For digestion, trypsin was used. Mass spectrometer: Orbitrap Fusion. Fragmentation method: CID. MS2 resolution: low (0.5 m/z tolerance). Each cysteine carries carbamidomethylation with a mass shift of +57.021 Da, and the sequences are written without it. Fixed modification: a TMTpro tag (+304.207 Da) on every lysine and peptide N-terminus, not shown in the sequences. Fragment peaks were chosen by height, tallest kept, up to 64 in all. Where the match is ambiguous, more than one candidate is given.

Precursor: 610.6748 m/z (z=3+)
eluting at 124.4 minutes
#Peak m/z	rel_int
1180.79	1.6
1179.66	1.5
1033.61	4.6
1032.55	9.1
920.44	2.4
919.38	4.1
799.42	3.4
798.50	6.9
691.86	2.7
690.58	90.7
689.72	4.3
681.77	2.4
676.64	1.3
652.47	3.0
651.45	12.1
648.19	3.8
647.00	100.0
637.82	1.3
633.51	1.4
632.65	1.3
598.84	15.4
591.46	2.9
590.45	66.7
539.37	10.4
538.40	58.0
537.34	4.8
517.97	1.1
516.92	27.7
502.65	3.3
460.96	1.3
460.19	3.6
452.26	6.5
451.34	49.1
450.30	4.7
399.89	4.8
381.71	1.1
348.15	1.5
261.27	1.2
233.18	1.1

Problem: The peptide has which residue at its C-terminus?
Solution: Lysine (K).

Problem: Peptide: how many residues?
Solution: It contains 11 residues.

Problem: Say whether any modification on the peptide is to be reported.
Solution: The answer is no.

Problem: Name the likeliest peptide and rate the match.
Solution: DPTDEGIFISK 99%

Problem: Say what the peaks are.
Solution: 399.89 (y4++); 451.34 (y1); 452.26 (y1 13C); 460.19 (b6++); 516.92 (b7++); 538.40 (y2); 539.37 (y2 13C); 590.45 (b8++ or a3); 647.00 (b9++); 651.45 (y3); 652.47 (y3 13C); 690.58 (b10++); 798.50 (y4); 799.42 (y4 13C); 919.38 (b6); 920.44 (b6 13C); 1032.55 (b7); 1033.61 (b7 13C); 1179.66 (b8)

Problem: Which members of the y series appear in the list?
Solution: y1, y2, y3 and y4.